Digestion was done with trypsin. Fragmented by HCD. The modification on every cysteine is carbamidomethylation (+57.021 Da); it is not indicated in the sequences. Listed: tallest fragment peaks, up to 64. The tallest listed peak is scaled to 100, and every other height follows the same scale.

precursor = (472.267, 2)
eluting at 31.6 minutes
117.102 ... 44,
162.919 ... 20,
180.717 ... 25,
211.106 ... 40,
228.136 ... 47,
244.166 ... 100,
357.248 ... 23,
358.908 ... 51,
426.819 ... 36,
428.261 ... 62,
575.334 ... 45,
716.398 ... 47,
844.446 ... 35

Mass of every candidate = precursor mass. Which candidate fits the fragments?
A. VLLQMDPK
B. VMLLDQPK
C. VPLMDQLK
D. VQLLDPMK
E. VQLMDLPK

It is E, VQLMDLPK. Matches among the b and y ions: 2 for A, 2 for B, 1 for C, 3 for D and 5 for E.

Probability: 99%
Peak identities: 211.106 b2-NH3, 228.136 b2, 244.166 y2, 357.248 y3, 716.398 y6, 844.446 y7